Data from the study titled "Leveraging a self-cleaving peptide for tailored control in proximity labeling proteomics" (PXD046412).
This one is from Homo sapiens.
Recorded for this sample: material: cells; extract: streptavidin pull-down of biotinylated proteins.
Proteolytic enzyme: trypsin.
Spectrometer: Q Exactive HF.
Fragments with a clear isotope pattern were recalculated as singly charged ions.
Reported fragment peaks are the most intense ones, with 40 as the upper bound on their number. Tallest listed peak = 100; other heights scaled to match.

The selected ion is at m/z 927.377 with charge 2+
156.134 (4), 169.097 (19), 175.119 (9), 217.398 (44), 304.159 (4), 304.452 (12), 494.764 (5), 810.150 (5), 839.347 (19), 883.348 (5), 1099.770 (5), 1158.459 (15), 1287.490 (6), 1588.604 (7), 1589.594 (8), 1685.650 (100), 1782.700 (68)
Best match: APPGDEEGFDYNEEER [99%]
Chemical formula: C78H108N20O33 | Share of listed intensity explained: 78% | Bond coverage: 8 of 15 | Source protein: E3 ubiquitin-protein ligase Hakai (CBLL1, Q75N03) | Measured neutral mass: 1852.739 Da
Peak identities: 169.097 b2 | 175.119 y1 | 304.159 y2 | 839.347 y6 | 883.348 y15-NH3 2+ | 1158.459 y9 | 1287.490 y10 | 1588.604 y13 | 1589.594 y13 isotope | 1685.650 y14 | 1782.700 y15